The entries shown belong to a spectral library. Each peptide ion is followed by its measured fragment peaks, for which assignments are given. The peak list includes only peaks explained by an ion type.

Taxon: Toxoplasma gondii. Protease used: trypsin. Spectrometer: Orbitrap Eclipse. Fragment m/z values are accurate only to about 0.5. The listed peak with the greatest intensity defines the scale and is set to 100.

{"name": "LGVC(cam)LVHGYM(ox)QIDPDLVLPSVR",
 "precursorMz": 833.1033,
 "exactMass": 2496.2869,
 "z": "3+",
 "ions": [[136.1, 42, "Y immonium"], [458.3, 40, "y4"], [498.3, 35, "y9^2+"], [500.4, 29, "b9^2+"], [571.4, 46, "y5"], [638.2, 26, "b11^2+"], [642.4, 26, "b6"], [670.5, 35, "y6"], [779.5, 33, "b7"], [783.6, 39, "y7"], [977.9, 30, "y17^2+"], [995.7, 100, "y9"], [996.7, 62, "y9 13C"], [1110.7, 44, "y10"], [1111.8, 33, "y10 13C"]]}
Estimated confidence: 99%